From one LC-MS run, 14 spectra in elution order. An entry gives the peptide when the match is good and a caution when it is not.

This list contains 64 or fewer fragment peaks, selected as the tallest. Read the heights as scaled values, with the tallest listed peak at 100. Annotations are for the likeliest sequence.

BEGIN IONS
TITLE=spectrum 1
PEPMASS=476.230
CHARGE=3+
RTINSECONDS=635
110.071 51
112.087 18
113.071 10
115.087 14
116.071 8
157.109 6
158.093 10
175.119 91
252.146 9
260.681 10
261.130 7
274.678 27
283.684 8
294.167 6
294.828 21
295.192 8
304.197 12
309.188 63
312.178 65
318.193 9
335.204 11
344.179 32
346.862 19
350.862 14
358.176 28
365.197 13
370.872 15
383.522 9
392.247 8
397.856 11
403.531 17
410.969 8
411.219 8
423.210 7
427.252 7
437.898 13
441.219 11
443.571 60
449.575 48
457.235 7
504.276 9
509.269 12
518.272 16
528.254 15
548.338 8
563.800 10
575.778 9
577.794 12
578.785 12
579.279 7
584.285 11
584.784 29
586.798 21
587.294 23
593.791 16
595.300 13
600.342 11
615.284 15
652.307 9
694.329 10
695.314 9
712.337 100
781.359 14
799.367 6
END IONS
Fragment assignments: y1 = 175.119 | y2 = 312.178 | y3 = 441.219 | y4 = 528.254 | y5 = 615.284 | y6 = 712.337 | b1 = 392.247 | b2++ = 274.678 | b3++ = 358.176 | y1-H2O = 157.109 | y1-NH3 = 158.093 | y2-H2O = 294.167 | y3-H2O = 423.210 | y6-H2O = 694.329 | y6-NH3 = 695.314 | y7-H3PO4 = 781.359 | b3-H3PO4++ = 309.188 | b7-H3PO4++ = 509.269 | b8-H3PO4++ = 577.794 | parent-H3PO4+++ = 443.571 | immonium H = 110.071 | immonium R-NH3 = 112.087
Candidate: (tmtpro)-SRS(ph)PSSEHR
Posterior probability: 0.99
Lower-ranked matches: none in contention
Molecular formula: C48[13C]7H93N18[15N]2O22P
Organism: Homo sapiens

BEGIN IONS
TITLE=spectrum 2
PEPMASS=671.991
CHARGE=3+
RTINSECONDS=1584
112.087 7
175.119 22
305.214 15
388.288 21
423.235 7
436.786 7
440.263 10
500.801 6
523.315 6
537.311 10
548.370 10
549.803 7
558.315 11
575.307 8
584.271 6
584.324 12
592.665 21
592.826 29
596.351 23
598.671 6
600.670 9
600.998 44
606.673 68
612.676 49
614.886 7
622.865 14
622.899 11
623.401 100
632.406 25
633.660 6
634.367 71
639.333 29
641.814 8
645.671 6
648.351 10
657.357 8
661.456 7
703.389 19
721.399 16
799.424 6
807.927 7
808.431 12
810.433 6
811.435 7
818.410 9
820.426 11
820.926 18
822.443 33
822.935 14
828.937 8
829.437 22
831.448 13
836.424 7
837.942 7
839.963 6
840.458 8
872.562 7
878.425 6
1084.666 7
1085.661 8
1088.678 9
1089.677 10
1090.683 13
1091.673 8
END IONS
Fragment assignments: y1 = 175.119 | y4 = 440.263 | y5 = 537.311 | y6 = 634.367 | y4-NH3 = 423.235 | y7-H3PO4 = 703.389 | y8-H3PO4 = 818.410 | b3-H3PO4 = 575.307 | b6-H3PO4++ = 500.801 | b7-H3PO4++ = 558.315 | b8-H3PO4++ = 641.814 | parent-H3PO4+++ = 639.333 | immonium R-NH3 = 112.087 | cleaved tag = 305.214
Candidate: (tmtpro)-S(ph)NSLRRDS(ph)PPPPAR
Posterior probability: 0.70
Lower-ranked matches: (tmtpro)-SNS(ph)LRRDS(ph)PPPPAR (confidence 0.25)
Too few site-determining ions to place the modification firmly.
Organism: Homo sapiens

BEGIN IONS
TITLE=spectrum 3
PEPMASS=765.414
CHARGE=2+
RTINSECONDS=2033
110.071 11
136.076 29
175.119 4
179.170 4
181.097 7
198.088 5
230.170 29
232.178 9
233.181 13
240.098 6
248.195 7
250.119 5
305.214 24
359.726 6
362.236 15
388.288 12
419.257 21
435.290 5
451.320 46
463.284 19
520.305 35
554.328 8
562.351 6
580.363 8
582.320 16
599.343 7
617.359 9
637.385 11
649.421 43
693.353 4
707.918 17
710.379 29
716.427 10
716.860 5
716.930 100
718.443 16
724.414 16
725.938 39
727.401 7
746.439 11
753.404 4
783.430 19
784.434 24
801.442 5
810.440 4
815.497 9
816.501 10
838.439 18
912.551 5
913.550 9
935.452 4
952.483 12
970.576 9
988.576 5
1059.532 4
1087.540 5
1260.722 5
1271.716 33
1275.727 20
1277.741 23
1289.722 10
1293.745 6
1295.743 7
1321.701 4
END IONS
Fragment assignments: y1 = 451.320 | y3 = 649.421 | b1 = 362.236 | b2 = 463.284 | b3 = 520.305 | b4 = 617.359 | y4-H3PO4 = 718.443 | y4-H3PO4++ = 359.726 | y5-H3PO4 = 815.497 | y6-H3PO4 = 912.551 | b4-H2O = 599.343 | b6-H3PO4 = 783.430 | a2 = 435.290 | parent-H3PO4++ = 716.427 | cleaved tag = 305.214
Candidate: (tmtpro)-GTGPPS(ph)PTK(tmtpro)
Posterior probability: 0.98
Lower-ranked matches: none in contention
Molecular formula: C52[13C]14H111N12[15N]4O22P
Organism: Homo sapiens
Probable second peptide in the scan: (tmtpro)-NYQQNYQNSESGEK(tmtpro) (3+, m/z 766.38): y2 = 580.363 | b2 = 582.320 | y3 = 637.385 | b3 = 710.379 | y4 = 724.414 | b4 = 838.439 | b5 = 952.483

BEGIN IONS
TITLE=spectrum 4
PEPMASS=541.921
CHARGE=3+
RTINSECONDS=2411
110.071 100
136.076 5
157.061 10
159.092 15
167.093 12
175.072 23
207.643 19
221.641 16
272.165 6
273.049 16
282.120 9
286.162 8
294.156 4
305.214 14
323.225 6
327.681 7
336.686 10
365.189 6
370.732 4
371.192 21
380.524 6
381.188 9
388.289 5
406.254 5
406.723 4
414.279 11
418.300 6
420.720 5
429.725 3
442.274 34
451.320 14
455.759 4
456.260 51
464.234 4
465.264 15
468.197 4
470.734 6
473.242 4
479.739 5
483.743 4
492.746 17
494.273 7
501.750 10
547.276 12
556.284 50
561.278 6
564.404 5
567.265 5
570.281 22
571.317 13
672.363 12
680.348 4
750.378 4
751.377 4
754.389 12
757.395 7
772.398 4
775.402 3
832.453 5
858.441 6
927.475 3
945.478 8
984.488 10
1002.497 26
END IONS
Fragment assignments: y2 = 273.049 | b1 = 442.274 | b1++ = 221.641 | b2 = 571.317 | b2++ = 286.162 | b3 = 672.363 | b3++ = 336.686 | b4 = 858.441 | b4++ = 429.725 | b5 = 945.478 | b5++ = 473.242 | b6 = 1002.497 | b6++ = 501.750 | b7++ = 570.281 | y2-H3PO4 = 175.072 | b3-H2O++ = 327.681 | b4-H2O++ = 420.720 | b5-H2O++ = 464.234 | b6-H2O = 984.488 | b6-H2O++ = 492.746 | b7-H2O++ = 561.278 | a1 = 414.279 | internal SGH = 282.120 | internal GHV = 294.156 | internal SGHV = 381.188 | internal WSGH = 468.197 | immonium H = 110.071 | immonium W = 159.092 | cleaved tag = 305.214
Candidate: (tmtpro)-HETWSGHVIS(ph)S
Posterior probability: 0.85
Lower-ranked matches: (tmtpro)-HETWSGHVISS(ph) (confidence 0.15)
Too few site-determining ions to place the modification firmly.
Molecular formula: C62[13C]7H104N17[15N]2O24P
Organism: Homo sapiens

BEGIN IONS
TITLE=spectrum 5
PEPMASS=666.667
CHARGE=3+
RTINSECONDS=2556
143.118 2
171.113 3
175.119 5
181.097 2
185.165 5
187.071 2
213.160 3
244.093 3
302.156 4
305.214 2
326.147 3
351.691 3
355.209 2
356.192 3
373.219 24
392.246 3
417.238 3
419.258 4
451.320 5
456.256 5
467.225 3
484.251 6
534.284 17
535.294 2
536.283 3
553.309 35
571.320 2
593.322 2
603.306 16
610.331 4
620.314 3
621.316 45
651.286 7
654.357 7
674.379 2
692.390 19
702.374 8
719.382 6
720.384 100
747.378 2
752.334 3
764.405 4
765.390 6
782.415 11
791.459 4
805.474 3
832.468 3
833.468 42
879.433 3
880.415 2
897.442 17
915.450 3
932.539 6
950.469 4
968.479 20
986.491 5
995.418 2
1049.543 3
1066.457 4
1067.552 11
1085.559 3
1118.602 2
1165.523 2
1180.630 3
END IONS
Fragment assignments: y1 = 175.119 | y3 = 373.219 | y5 = 651.286 | y5++ = 326.147 | y6 = 752.334 | y8 = 995.418 | y9 = 1066.457 | y10 = 1165.523 | b1 = 419.258 | b2 = 534.284 | b3 = 621.316 | b4 = 720.384 | b5 = 833.468 | b6 = 932.539 | b8 = 1118.602 | y3-H2O = 355.209 | y3-NH3 = 356.192 | y4-H3PO4 = 456.256 | y5-H3PO4 = 553.309 | y6-H3PO4 = 654.357 | y7-H3PO4 = 782.415 | y8-H3PO4 = 897.442 | y9-H3PO4 = 968.479 | y10-H3PO4 = 1067.552 | y11-H3PO4 = 1180.630 | b3-H2O = 603.306 | b4-H2O = 702.374 | a3 = 593.322 | a4 = 692.390 | a5 = 805.474 | internal VA-CO = 143.118 | internal VA = 171.113 | internal VI-CO = 185.165 | internal AD = 187.071 | internal VI = 213.160 | internal DQ = 244.093 | cleaved tag = 305.214
Candidate: (tmtpro)-NDSVIVADQTPT(ph)PTR
Posterior probability: 0.99
Lower-ranked matches: none in contention
Molecular formula: C75[13C]7H138N21[15N]2O32P
Organism: Homo sapiens

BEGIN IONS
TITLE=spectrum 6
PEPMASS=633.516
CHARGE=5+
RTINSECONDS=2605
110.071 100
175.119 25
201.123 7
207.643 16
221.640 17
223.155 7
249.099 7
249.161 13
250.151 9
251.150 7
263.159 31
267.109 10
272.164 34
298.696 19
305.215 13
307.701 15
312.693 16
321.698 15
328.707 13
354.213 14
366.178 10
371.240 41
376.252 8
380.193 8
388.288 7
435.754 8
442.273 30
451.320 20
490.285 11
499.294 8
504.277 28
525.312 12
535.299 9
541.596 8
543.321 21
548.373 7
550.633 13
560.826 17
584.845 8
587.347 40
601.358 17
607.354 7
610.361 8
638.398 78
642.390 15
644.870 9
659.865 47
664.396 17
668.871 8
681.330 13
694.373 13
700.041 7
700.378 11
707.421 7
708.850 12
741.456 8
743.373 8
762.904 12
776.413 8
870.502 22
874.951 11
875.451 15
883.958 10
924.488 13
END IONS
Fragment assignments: y1 = 175.119 | y3 = 371.240 | y6 = 638.398 | y12++ = 708.850 | b1 = 442.273 | b1++ = 221.640 | b2 = 543.321 | b2++ = 272.164 | b3 = 642.390 | b3++ = 321.698 | b4 = 741.456 | b5 = 870.502 | b5++ = 435.754 | b7++ = 560.826 | b8++ = 610.361 | y3-NH3 = 354.213 | y7-H3PO4 = 707.421 | y12-H3PO4++ = 659.865 | b2-H2O = 525.312 | b2-H2O++ = 263.159 | b3-H2O++ = 312.693 | b8-H2O++ = 601.358 | b9-H2O++ = 644.870 | internal TV = 201.123 | internal HL-CO = 223.155 | internal EH-H2O = 249.099 | internal HL = 251.150 | internal EH = 267.109 | internal VEH = 366.178 | internal EHL = 380.193 | immonium H = 110.071 | cleaved tag = 305.215
Candidate: (tmtpro)-HTVVEHLVSHHS(ph)PQRTES(ph)PGIPVR
Posterior probability: 0.80
Lower-ranked matches: (tmtpro)-HTVVEHLVS(ph)HHSPQRTES(ph)PGIPVR (confidence 0.10)
Too few site-determining ions to place the modification firmly.
Organism: Homo sapiens

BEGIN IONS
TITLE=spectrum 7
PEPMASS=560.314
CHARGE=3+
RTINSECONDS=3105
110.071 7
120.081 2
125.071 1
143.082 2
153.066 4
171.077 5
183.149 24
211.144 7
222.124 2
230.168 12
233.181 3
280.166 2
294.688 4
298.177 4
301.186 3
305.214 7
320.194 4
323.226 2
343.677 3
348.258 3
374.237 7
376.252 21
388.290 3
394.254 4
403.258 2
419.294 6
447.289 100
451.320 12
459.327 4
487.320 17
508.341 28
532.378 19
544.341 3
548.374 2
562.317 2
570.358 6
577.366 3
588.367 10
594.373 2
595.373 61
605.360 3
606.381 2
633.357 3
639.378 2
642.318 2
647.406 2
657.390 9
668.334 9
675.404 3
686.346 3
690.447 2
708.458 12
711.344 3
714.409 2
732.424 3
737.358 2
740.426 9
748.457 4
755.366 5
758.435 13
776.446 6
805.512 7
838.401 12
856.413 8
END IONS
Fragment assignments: y1 = 451.320 | y2 = 508.341 | y3 = 595.373 | y4 = 708.458 | y5 = 805.512 | y5++ = 403.258 | b3 = 686.346 | y3-H2O = 577.366 | y4-H2O = 690.447 | y5-H2O++ = 394.254 | b2-H3PO4 = 487.320 | b3-H3PO4 = 588.367 | b3-H2O = 668.334 | b4-H3PO4 = 675.404 | b4-H2O = 755.366 | b5-H3PO4 = 776.446 | b5-H2O = 856.413 | internal PLS-H2O = 280.166 | internal PLS = 298.177 | cleaved tag = 305.214
Candidate: (tmtpro)-S(ph)ITSTPLSGK(tmtpro)
Posterior probability: 0.99
Lower-ranked matches: none in contention
Molecular formula: C58[13C]14H126N13[15N]4O25P
Organism: Homo sapiens

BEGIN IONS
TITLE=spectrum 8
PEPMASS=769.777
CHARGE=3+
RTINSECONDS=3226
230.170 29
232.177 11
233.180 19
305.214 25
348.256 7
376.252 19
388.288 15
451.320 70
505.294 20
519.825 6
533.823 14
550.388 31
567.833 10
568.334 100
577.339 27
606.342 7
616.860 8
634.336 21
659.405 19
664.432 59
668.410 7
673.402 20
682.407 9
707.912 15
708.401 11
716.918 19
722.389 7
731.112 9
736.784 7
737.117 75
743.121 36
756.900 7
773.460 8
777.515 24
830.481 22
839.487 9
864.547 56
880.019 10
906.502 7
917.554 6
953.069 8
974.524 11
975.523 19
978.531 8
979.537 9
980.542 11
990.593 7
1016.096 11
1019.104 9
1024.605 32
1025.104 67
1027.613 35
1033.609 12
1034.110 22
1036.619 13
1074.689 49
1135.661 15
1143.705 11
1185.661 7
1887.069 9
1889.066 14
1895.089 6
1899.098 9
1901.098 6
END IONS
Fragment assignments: y1 = 451.320 | y2 = 550.388 | y3 = 664.432 | y4 = 777.515 | y5 = 864.547 | y7 = 1074.689 | b1 = 376.252 | b2 = 505.294 | b3 = 634.336 | b4++ = 533.823 | b7++ = 722.389 | y8-H3PO4 = 1143.705 | y11-H3PO4++ = 917.554 | b5-H3PO4 = 1135.661 | b5-H3PO4++ = 568.334 | b6-H3PO4++ = 616.860 | b7-H3PO4++ = 673.402 | b8-H3PO4++ = 716.918 | b8-H2O++ = 756.900 | b9-H3PO4++ = 773.460 | b10-H3PO4++ = 830.481 | b11-H3PO4++ = 880.019 | a1 = 348.256 | a3 = 606.342 | parent-H3PO4+++ = 737.117 | cleaved tag = 305.214
Candidate: (tmtpro)-AEEK(tmtpro)S(ph)PISINVK(tmtpro)
Posterior probability: 0.99
Lower-ranked matches: none in contention
Molecular formula: C81[13C]21H175N18[15N]6O32P
Organism: Homo sapiens

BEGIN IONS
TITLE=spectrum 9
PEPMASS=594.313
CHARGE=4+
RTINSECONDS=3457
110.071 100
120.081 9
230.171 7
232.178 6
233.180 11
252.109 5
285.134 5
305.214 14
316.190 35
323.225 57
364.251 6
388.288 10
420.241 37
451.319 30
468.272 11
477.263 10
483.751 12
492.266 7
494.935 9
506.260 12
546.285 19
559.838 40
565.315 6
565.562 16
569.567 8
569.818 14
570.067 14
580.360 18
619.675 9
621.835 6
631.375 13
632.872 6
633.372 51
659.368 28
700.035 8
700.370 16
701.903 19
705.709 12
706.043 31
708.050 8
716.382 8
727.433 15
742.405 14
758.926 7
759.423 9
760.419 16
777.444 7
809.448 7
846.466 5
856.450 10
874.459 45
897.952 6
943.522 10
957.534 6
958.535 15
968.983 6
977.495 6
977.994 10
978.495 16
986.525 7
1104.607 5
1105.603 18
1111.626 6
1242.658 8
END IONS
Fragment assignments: y1 = 451.319 | y2 = 580.360 | y5++ = 492.266 | y8++ = 856.450 | y10++ = 977.994 | b1 = 420.241 | b9++ = 897.952 | y5-NH3++ = 483.751 | y10-H2O++ = 968.983 | parent-H3PO4++++ = 569.818 | immonium H = 110.071 | cleaved tag = 305.214 | parent-H3PO4++++ iso1 = 570.067 | y10++ iso1 = 978.495
Candidate: (tmtpro)-DSRS(ph)K(tmtpro)EEHHEK(tmtpro)
Posterior probability: 0.65
Lower-ranked matches: (tmtpro)-DS(ph)RSK(tmtpro)EEHHEK(tmtpro) (confidence 0.30)
Too few site-determining ions to place the modification firmly.
Organism: Homo sapiens

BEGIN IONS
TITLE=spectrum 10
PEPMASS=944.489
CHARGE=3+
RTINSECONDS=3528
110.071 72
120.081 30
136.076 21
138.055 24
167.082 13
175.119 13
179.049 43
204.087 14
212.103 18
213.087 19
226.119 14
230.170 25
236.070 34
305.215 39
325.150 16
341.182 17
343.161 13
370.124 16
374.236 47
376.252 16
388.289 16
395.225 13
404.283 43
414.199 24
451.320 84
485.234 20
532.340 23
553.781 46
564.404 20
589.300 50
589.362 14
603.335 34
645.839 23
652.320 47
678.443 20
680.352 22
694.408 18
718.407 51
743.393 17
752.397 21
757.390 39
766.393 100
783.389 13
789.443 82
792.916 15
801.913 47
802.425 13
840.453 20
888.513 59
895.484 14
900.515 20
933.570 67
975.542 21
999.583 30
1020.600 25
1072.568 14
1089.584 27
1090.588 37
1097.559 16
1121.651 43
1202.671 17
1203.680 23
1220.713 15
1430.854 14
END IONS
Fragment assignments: y1 = 451.320 | y2 = 564.404 | y3 = 678.443 | y6 = 933.570 | y7 = 1020.600 | y8 = 1121.651 | y9 = 1220.713 | y11 = 1430.854 | b4 = 783.389 | b7 = 1097.559 | y9-NH3 = 1203.680 | y17-H2O++ = 1072.568 | b6-H3PO4 = 900.515 | b7-H3PO4 = 999.583 | b9-H3PO4++ = 652.320 | b11-H3PO4++ = 757.390 | internal SPSA = 343.161 | immonium H = 110.071 | cleaved tag = 305.215
Candidate: (tmtpro)-S(ph)PTLSQVHS(ph)PLVTSPSANLK(tmtpro)
Posterior probability: 0.95
Lower-ranked matches: none in contention
Molecular formula: C106[13C]14H203N27[15N]4O42P2
Organism: Homo sapiens

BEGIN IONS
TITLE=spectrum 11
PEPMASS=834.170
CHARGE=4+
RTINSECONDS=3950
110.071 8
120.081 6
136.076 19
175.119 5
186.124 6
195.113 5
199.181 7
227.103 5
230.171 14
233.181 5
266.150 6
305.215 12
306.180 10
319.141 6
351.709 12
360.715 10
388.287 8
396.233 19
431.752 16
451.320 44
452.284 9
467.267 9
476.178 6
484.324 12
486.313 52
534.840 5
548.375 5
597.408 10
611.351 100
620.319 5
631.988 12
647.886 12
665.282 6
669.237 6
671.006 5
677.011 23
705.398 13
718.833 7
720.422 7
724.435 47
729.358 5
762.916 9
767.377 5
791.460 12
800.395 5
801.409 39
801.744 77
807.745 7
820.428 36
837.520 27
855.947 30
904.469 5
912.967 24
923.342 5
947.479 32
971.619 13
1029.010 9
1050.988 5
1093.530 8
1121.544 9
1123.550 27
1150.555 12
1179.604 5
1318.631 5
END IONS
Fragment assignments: y1 = 451.320 | y2 = 611.351 | y2++ = 306.180 | y3 = 724.435 | y4 = 837.520 | b1 = 452.284 | b3 = 971.619 | b3++ = 486.313 | b4++ = 534.840 | b6++ = 647.886 | b7++ = 705.398 | b8++ = 762.916 | b9++ = 820.428 | b10++ = 855.947 | b11++ = 912.967 | b12-H3PO4++ = 947.479 | b13-H3PO4++ = 1029.010 | b14-H3PO4++ = 1093.530 | b15-H3PO4++ = 1150.555 | internal PP = 195.113 | internal PE = 227.103 | internal PPEDDD = 669.237 | immonium F = 120.081 | immonium Y = 136.076 | cleaved tag = 305.215
Candidate: (tmtpro)-FSK(tmtpro)PPEDDDANS(ph)YENVLIC(cam)K(tmtpro)
Posterior probability: 0.99
Lower-ranked matches: none in contention
Molecular formula: C125[13C]21H229N28[15N]6O49PS
Organism: Homo sapiens

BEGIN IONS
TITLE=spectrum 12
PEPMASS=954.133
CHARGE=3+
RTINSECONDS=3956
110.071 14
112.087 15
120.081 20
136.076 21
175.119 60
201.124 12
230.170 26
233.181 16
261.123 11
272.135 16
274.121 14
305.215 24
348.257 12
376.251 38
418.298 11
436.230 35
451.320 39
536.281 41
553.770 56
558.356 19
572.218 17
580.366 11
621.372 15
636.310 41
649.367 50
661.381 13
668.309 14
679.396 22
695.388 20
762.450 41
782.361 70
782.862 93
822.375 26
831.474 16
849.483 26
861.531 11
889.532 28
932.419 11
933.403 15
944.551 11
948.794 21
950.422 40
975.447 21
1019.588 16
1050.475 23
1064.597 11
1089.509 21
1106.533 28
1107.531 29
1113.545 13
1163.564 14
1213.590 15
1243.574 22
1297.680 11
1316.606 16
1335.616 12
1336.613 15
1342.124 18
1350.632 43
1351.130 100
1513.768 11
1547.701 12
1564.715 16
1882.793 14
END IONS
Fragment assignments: y1 = 175.119 | y3 = 436.230 | y5 = 636.310 | y7 = 822.375 | y9 = 1106.533 | y9++ = 553.770 | y11++ = 668.309 | y13++ = 782.361 | b1 = 376.251 | b2 = 536.281 | b3 = 649.367 | b4 = 762.450 | b5 = 849.483 | b7 = 1019.588 | b9 = 1297.680 | y2-NH3 = 272.135 | y8-H2O = 932.419 | y8-NH3 = 933.403 | y9-NH3 = 1089.509 | b5-H2O = 831.474 | b6-H2O = 944.551 | a1 = 348.257 | a3 = 621.372 | internal IS = 201.124 | internal C(cam)L = 274.121 | immonium R-NH3 = 112.087 | immonium F = 120.081 | immonium Y = 136.076 | cleaved tag = 305.215 | y13++ iso1 = 782.862 | y9 iso1 = 1107.531
Candidate: (tmtpro)-AC(cam)LISLGYDVENDRQGEAEFNR
Posterior probability: 0.99
Lower-ranked matches: none in contention
Molecular formula: C115[13C]7H191N33[15N]2O42S
Organism: Homo sapiens

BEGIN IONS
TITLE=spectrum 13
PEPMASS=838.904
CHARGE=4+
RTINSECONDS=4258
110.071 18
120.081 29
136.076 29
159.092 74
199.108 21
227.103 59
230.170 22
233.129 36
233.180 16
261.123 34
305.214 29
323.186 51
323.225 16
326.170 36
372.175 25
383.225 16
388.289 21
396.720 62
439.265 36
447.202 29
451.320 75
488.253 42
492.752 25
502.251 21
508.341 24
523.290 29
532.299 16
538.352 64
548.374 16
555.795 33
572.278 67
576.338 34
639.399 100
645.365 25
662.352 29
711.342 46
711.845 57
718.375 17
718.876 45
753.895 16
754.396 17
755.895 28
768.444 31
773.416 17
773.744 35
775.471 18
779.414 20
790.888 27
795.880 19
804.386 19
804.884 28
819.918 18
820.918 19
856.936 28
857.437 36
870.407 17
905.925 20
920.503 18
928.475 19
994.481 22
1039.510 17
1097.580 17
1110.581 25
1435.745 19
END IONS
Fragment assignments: y1 = 451.320 | b2 = 576.338 | b3++ = 372.175 | b5++ = 502.251 | b9++ = 711.342 | b10++ = 804.386 | b3-H3PO4 = 645.365 | b3-H3PO4++ = 323.186 | b4-H3PO4++ = 396.720 | b7-H3PO4++ = 532.299 | b7-H2O++ = 572.278 | b9-H3PO4++ = 662.352 | b11-H3PO4++ = 820.918 | internal PEV = 326.170 | internal PYW = 447.202 | immonium F = 120.081 | immonium Y = 136.076 | immonium W = 159.092 | cleaved tag = 305.214 | b9++ iso1 = 711.845 | b10++ iso1 = 804.884
Candidate: (tmtpro)-RDS(ph)FIGTPYWMAPEVVM(ox)C(cam)ETMK(tmtpro)
Posterior probability: 0.60
Lower-ranked matches: (tmtpro)-RDS(ph)FIGTPYWMAPEVVMC(cam)ETM(ox)K(tmtpro) (confidence 0.30)
Too few site-determining ions to place the modification firmly.
Organism: Homo sapiens

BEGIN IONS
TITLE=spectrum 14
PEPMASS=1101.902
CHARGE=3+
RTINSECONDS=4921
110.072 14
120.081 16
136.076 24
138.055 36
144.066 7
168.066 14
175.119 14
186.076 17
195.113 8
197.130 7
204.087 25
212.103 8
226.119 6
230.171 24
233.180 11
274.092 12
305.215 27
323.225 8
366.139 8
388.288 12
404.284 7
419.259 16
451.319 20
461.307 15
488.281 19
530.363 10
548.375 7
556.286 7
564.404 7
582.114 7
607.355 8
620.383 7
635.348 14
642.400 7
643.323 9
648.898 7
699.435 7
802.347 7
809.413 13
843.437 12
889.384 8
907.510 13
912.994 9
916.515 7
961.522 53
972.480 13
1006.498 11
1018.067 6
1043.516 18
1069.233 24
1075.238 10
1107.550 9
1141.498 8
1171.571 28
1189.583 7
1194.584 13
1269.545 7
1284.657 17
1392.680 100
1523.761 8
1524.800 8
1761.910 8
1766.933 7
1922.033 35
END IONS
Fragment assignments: y1 = 175.119 | y4 = 556.286 | y5 = 643.323 | y7 = 843.437 | y8 = 1006.498 | y9 = 1107.550 | y10 = 1194.584 | y12 = 1392.680 | y13++ = 912.994 | y14 = 1922.033 | y14++ = 961.522 | y15++ = 1018.067 | b1 = 419.259 | b7 = 1141.498 | b8 = 1269.545 | b2-H3PO4 = 488.281 | b3-H3PO4 = 635.348 | b4-H2O = 802.347 | b5-H3PO4 = 809.413 | b5-H2O = 889.384 | b6-H3PO4 = 972.480 | b7-H3PO4 = 1043.516 | b8-H3PO4 = 1171.571 | b9-H3PO4 = 1284.657 | b11-H3PO4++ = 907.510 | parent-H3PO4+++ = 1069.233 | internal PK(tmtpro) = 530.363 | immonium F = 120.081 | immonium Y = 136.076 | cleaved tag = 305.215
Candidate: (tmtpro)-NS(ph)FSSYAQLPK(tmtpro)PTSTYSLSSFFR
Posterior probability: 0.90
Lower-ranked matches: none in contention
Molecular formula: C136[13C]14H226N31[15N]4O46P
Organism: Homo sapiens

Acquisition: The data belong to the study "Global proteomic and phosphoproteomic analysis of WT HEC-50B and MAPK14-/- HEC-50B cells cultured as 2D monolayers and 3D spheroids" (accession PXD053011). Species: Homo sapiens. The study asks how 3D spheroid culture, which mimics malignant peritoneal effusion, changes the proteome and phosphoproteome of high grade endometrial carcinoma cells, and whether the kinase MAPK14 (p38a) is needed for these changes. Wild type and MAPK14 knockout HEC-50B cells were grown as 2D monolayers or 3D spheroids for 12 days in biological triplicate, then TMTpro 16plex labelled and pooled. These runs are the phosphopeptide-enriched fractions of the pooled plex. Sample conditions: strain: HEC-50B; material: cells; time: 12 days culture; extract: phosphopeptides (Fe-NTA enrichment); mixed conditions: wild type and MAPK14 knockout, 2D monolayer and 3D spheroid; fraction: 4. enzyme=trypsin. The measurements used Orbitrap Exploris 480 as the mass spectrometer and HCD for fragmentation.